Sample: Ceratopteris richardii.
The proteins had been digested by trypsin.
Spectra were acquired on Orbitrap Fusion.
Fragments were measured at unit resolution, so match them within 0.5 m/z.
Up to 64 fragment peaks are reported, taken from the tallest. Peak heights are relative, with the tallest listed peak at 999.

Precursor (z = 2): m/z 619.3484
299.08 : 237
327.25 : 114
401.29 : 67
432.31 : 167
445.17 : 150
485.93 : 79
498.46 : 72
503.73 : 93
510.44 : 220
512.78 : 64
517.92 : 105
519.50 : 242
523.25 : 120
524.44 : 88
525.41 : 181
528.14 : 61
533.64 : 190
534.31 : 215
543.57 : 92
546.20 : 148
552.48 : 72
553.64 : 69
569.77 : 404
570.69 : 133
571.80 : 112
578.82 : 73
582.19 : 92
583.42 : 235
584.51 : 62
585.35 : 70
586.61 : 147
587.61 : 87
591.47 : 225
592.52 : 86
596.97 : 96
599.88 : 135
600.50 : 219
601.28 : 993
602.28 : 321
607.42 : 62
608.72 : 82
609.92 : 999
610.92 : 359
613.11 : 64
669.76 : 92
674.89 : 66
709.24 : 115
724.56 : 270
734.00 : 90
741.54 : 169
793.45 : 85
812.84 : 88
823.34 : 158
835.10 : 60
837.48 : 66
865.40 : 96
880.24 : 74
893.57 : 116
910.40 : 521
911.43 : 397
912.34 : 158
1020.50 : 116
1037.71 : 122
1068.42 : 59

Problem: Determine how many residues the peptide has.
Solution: 12 residues in total.

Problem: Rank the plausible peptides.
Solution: TVEAIHAAVQAK - 98%

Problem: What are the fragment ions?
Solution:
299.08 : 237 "?"
327.25 : 114 "?"
401.29 : 67 "b4"
432.31 : 167 "?"
445.17 : 150 "y4"
485.93 : 79 "?"
498.46 : 72 "y5-H2O"
503.73 : 93 "?"
510.44 : 220 "?"
512.78 : 64 "?"
517.92 : 105 "?"
519.50 : 242 "y10++"
523.25 : 120 "?"
524.44 : 88 "?"
525.41 : 181 "?"
528.14 : 61 "?"
533.64 : 190 "?"
534.31 : 215 "?"
543.57 : 92 "?"
546.20 : 148 "?"
552.48 : 72 "?"
553.64 : 69 "?"
569.77 : 404 "?"
570.69 : 133 "?"
571.80 : 112 "?"
578.82 : 73 "?"
582.19 : 92 "?"
583.42 : 235 "?"
584.51 : 62 "?"
585.35 : 70 "?"
586.61 : 147 "?"
587.61 : 87 "?"
591.47 : 225 "?"
592.52 : 86 "?"
596.97 : 96 "?"
599.88 : 135 "?"
600.50 : 219 "?"
601.28 : 993 "?"
602.28 : 321 "?"
607.42 : 62 "?"
608.72 : 82 "?"
609.92 : 999 "parent-H2O++"
610.92 : 359 "?"
613.11 : 64 "?"
669.76 : 92 "?"
674.89 : 66 "?"
709.24 : 115 "?"
724.56 : 270 "y7"
734.00 : 90 "?"
741.54 : 169 "?"
793.45 : 85 "b8"
812.84 : 88 "?"
823.34 : 158 "?"
835.10 : 60 "?"
837.48 : 66 "y8"
865.40 : 96 "?"
880.24 : 74 "?"
893.57 : 116 "?"
910.40 : 521 "?"
911.43 : 397 "?"
912.34 : 158 "?"
1020.50 : 116 "b10"
1037.71 : 122 "y10"
1068.42 : 59 "?"

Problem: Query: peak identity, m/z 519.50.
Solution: You are looking at y10++ at m/z 519.50, which corresponds to the last 10 residues (EAIHAAVQAK), charge 2+.

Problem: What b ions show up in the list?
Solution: b4, b8 and b10.

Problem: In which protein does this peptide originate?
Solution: Isopenicillin N synthase-like Fe(2+) 2OG dioxygenase domain-containing protein (KP509_25G056100, A0A8T2RT96), residues 303 to 314.

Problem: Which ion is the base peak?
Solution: It is parent-H2O++ at m/z 609.92: the whole peptide after loss of water.